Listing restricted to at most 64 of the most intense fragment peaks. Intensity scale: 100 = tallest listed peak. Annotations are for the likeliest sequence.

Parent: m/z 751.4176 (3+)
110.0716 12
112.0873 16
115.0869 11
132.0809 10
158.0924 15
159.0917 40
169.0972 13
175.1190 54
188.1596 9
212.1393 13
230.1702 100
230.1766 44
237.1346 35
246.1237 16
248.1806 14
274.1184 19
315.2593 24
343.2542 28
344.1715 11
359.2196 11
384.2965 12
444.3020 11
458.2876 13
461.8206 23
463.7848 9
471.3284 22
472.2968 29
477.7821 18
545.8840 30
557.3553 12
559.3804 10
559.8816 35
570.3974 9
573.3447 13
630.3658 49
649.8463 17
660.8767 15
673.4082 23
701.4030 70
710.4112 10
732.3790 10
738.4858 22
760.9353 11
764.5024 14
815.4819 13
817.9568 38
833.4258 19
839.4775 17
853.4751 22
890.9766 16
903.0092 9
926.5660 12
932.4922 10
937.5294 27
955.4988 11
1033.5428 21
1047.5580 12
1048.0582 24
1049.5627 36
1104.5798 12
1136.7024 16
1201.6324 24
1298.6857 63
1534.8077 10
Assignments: y1 +R 175.1190 | y6 732.3790 | y7 +T 833.4258 | y8 +V 932.4922 | y9 +T 1033.5428 | y10 +A 1104.5798 | y11 +P 1201.6324 | y12 +P 1298.6857 | y12(2+) 649.8463 | y17(2+) 890.9766 | y18(2+) +E 955.4988 | b1 +(tmt)-L 343.2542 | b2 +E 472.2968 | b3 +T 573.3447 | b4 +G 630.3658 | b5 +A 701.4030 | b7(2+) +PR 477.7821 | b11(2+) 660.8767 | b12(2+) +V 710.4112 | b13(2+) +T 760.9353 | b14(2+) +N 817.9568 | b15(2+) +A 853.4751 | b16(2+) +V 903.0092 | y1-17 158.0924 | y2-17 344.1715 | y14-17 1534.8077 | b7-17 937.5294 | a1 315.2593 | a2 444.3020 | a5 673.4082 | AP internal 169.0972 | SW-28 internal 246.1237 | SW internal 274.1184 | imm. R-17 112.0873 | imm. W 159.0917 | whole tag 230.1702
Rank 1: (tmt)-LETGAPRPPATVTNAVSWR
Chance of being right: 0.99
Molecular formula: C97[13C]4H163N28[15N]O29; Monoisotopic mass: 2251.2276 Da; Matched intensity: 64%; Bonds covered: 16 of 18; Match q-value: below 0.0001; Protein's organism: Homo sapiens; Neutral mass: 2251.231 Da

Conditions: Organism of origin: Homo sapiens. Recorded for this sample: run type: fraction series; material: cells; fraction: 6. Peptides were generated by digestion with trypsin. Mass spectrometer Q Exactive HF, fragmentation HCD.